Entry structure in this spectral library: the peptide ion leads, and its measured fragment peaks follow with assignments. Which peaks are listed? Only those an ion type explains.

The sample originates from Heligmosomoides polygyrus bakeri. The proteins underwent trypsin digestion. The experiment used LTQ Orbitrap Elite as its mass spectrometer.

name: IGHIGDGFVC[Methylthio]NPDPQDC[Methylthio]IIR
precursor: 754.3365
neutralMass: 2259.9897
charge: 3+
m/z (Th)|relative abundance|Annotation
110.071|22|Imm-H
120.080|49|Imm-F
175.119|51|y1
185.093|53|int. PD-CO
213.087|234|int. PD
226.118|37|int. PQ
264.047|102|int. C[Methylthio]N
288.203|26|y2
308.171|136|b3
327.132|35|int. NPD
341.145|26|int. DPQ
363.115|21|int. VC[Methylthio]N
399.201|44|b8²⁺
421.256|78|b4
437.202|55|y7-NH3²⁺
445.714|650|y7²⁺
448.735|58|b9²⁺
503.229|34|y8²⁺
550.285|78|y4
551.755|286|y9²⁺
580.254|32|b11²⁺
593.302|54|b6
608.775|31|y10²⁺
650.327|51|b7
665.311|96|y5
677.781|29|b13-NH3²⁺
748.661|45|precursor-NH3³⁺
769.400|66|a8
779.387|22|b8-H2O
793.370|81|y6
797.394|400|b8
868.468|42|a9
873.398|25|y7-NH3
890.422|999|y7
896.463|316|b9
1005.449|107|y8
1045.458|151|b10
1102.500|336|y9
1142.478|19|b11-NH3
1159.500|197|b11
1216.543|37|y10
1365.542|32|y11
1371.581|54|b13
Estimated probability: 99%

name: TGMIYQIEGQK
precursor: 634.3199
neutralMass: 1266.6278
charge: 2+
m/z (Th)|relative abundance|Annotation
104.052|375|Imm-M
131.081|41|a2
136.075|27|Imm-Y
147.112|46|y1
159.076|144|b2
186.087|10|int. GQ
189.069|18|int. GM
262.122|21|a3
290.116|618|b3
302.153|24|int. GMI
332.193|188|y3
375.206|101|a4
385.190|12|b4-H2O
403.201|91|b4
405.214|47|int. IYQ
428.214|15|int. QIEG
433.225|32|y7²⁺
443.226|34|y4-H2O
461.236|165|y4
489.767|13|y8²⁺
534.256|19|int. YQIE
538.268|20|a5
555.286|13|y9²⁺
566.266|19|b5
574.321|187|y5
625.318|22|precursor-H2O²⁺
685.355|80|y6-NH3
694.326|15|b6
702.379|234|y6
807.412|11|b7
848.418|41|y7-NH3
865.441|999|y7
961.498|22|y8-NH3
978.526|379|y8
1109.565|65|y9
1166.588|48|y10
Estimated probability: 99%